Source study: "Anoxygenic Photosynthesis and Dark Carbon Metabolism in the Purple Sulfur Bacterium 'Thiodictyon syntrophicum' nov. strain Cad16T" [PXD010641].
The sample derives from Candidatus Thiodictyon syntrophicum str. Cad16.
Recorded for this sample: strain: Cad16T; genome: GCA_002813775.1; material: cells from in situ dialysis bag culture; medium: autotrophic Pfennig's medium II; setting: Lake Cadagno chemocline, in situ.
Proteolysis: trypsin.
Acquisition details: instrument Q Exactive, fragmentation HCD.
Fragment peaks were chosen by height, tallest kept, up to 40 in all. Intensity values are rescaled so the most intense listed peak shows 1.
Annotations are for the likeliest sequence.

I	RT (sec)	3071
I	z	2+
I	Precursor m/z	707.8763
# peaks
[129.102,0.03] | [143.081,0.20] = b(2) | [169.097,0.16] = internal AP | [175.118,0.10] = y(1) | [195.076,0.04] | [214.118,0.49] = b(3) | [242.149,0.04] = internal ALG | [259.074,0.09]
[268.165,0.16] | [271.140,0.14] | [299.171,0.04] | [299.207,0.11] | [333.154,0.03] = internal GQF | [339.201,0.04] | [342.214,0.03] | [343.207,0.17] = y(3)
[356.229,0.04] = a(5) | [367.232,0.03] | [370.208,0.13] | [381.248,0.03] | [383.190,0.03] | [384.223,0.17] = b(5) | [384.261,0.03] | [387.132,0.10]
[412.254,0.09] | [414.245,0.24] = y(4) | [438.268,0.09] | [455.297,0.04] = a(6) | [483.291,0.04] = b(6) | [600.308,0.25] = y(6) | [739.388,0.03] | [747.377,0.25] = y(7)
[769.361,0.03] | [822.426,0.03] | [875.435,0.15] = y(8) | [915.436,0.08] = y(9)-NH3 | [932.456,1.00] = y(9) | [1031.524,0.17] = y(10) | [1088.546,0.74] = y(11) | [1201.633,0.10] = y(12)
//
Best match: AAALGVGQFGEAPAR (very high)
Precursor mass error: +1.1 ppm; Share of listed intensity explained: 77%; Backbone bonds with an ion: 11 of 14; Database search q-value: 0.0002; Taxon: Candidatus Thiodictyon; Measured neutral mass: 1413.738 Da; Order not fixed by the main ion series: G10-E11, P13-A14